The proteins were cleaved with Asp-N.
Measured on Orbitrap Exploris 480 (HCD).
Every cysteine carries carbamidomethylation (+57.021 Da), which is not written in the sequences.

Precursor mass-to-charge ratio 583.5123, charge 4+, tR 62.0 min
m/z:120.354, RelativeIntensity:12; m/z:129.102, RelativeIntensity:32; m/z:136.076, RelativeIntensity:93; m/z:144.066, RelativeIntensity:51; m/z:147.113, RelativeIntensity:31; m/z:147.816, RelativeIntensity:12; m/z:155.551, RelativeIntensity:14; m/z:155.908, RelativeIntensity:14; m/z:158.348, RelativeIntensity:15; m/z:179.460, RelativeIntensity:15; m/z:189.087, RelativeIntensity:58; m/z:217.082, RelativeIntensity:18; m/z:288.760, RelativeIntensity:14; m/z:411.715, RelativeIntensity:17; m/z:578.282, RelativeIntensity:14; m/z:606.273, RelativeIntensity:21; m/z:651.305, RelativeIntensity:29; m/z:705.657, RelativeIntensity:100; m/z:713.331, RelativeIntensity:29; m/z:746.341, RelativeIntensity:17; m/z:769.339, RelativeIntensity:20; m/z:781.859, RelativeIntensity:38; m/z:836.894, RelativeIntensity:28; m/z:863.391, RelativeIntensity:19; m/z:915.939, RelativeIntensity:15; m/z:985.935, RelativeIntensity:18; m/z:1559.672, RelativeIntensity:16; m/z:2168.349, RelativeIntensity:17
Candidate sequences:
1. DTYMETARRTAEHYTDQDK, 90%
Modified residues: none
Formula: C96H147N29O37S
Precursor error: -1.4 ppm
Cleavages seen: 6 of 18
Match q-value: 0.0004
Assigned peaks: 147.113 -> y1, 606.273 -> y5, 769.339 -> y6, 651.305 -> y16+++, 705.657 -> y17+++, 217.082 -> b2, 713.331 -> b12++, 781.859 -> b13++, 863.391 -> b14++, 129.102 -> y1-H2O, 189.087 -> a2, 136.076 -> imm. Y